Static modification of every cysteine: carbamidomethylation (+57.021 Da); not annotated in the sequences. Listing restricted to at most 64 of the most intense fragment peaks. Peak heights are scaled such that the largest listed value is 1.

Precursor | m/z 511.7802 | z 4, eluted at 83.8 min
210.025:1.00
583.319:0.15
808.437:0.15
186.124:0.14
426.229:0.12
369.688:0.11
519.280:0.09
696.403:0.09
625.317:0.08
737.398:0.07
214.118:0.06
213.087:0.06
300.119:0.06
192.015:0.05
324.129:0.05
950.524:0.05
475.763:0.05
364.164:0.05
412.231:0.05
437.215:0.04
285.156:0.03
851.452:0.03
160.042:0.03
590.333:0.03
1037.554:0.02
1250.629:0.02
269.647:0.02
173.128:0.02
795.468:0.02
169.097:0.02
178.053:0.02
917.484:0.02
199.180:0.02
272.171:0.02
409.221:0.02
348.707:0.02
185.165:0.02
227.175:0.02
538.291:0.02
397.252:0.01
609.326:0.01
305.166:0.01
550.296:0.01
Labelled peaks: 583.319 -> y5+, 426.229 -> b7++, 369.688 -> b6++, 519.280 -> b9++, 696.403 -> y6+, 625.317 -> b11++, 300.119 -> int SPD, 324.129 -> int GEH, 950.524 -> b8+, 475.763 -> b8++, 437.215 -> int LGEH, 851.452 -> b7+, 1037.554 -> b9+, 269.647 -> b4++, 795.468 -> y7+, 348.707 -> y6++, 538.291 -> b4+, 397.252 -> y3+, 609.326 -> b5+, 305.166 -> b5++
Possible sequences:
* RFPHAEIVSPDVLGEHLK: 0.99
PTMs: none | Precursor mass error: +0.7 ppm | Matched intensity: 36% | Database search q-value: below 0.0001 | Residues the ladder does not order: R1-H4, P10-D11, G14-E15, H16-K18

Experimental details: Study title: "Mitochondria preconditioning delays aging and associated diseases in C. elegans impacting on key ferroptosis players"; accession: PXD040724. Sample origin: Caenorhabditis elegans. The study asks whether mild iron depletion, through frataxin silencing or the iron chelator bipyridine, protects C. elegans against hypoxia-, age- and proteotoxicity-induced neuromuscular decline, possibly by counteracting ferroptosis. Proteomics of worm lysates was used to examine the mechanism. Experimental condition: material: whole worms; extract: tryptic digest of worm lysate. The peptides come from proteins digested with trypsin. MS instrument: Q Exactive.